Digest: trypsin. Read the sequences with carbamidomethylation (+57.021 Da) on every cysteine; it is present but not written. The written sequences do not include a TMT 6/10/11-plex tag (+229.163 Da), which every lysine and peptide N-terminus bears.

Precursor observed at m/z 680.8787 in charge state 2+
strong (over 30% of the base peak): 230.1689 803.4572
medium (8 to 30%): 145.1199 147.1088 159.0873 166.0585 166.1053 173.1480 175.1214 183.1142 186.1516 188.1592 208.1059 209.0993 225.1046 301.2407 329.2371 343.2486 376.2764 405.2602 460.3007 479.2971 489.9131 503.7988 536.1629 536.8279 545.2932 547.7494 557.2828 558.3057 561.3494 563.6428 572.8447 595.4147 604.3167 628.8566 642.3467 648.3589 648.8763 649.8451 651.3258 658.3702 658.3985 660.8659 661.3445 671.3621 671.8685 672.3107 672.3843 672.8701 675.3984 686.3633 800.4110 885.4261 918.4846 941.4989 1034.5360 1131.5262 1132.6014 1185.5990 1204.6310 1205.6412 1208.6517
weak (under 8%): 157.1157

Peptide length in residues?
The peptide is 8 residues long.

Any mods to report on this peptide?
No modifications to list.

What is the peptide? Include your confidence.
VNDQNANK [99%]

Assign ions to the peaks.
whole tag 230.17 | a1 301.24 | b1 329.24 | y1 376.28 | b3 558.31 | y3 561.35 | y4-NH3 658.37 | p-H2O(2+) 671.87 | y4 675.40 | b4 686.36 | b5 800.41 | y5 803.46 | y6 918.48